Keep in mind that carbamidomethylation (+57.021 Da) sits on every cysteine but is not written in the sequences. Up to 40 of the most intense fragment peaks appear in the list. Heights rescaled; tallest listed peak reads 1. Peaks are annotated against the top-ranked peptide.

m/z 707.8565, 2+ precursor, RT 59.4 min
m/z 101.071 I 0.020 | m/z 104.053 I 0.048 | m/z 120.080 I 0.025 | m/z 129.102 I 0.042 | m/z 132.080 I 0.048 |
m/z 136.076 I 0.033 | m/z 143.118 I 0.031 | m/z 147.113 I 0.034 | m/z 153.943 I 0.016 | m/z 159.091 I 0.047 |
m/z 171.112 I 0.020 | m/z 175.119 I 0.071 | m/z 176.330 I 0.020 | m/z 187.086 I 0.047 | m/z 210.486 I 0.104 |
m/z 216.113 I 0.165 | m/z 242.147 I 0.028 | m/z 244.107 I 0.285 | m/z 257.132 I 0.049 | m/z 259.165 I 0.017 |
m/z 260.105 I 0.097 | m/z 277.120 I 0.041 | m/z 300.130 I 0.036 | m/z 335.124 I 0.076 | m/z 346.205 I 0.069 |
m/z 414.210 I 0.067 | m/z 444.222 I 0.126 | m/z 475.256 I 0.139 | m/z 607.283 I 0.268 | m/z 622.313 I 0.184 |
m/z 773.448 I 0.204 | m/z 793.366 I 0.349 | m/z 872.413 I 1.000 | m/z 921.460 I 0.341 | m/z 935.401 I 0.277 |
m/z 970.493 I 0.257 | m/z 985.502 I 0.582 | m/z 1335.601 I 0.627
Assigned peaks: y1 +K = 147.113; y3 +QA = 346.205; y4 +E = 475.256; y5 +F = 622.313; y7 +YS = 872.413; y8 +L = 985.502; b2 +GL = 171.112; y1-H2O = 129.102; a2 = 143.118; imm Q = 101.071; imm M = 104.053; imm F = 120.080; imm Y = 136.076
Candidate peptides:
1. GLMQLYSFEQAK: 99%
PTMs: none
Formula: C64H99N15O19S
Precursor mass error: +1.6 ppm
Matched intensity: 38%
Bonds covered: 7 of 11
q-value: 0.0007
Protein: Clathrin heavy chain (CHLRE_02g101400v5, A0A2K3E2B8)
Measured neutral mass: 1413.698 Da
Probably co-isolated: GWLGGQGGAADLDKWYGPDR, charge 3, m/z 707.00; its peaks: y1 = 175.119; b2 = 244.107; b4 = 414.210; y4 = 444.222; y5 = 607.283; y6 = 793.366; y7 = 921.460

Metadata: The analysed material came from Chlamydomonas reinhardtii. The study examines how UV-B exposure changes the proteome of the green alga Chlamydomonas reinhardtii, with attention to photoprotection and light-harvesting complex proteins. Cells were exposed to UV-B or kept under a UV-B-blocking filter, both under dim white light, for 16 h, in three biological replicates each. Sample details: material: cells, membrane-enriched pellet; treatment: control (UV-B blocked); time: 16 h; medium: High Salt Medium. Digestion of the proteins employed trypsin. The data come from Q Exactive HF.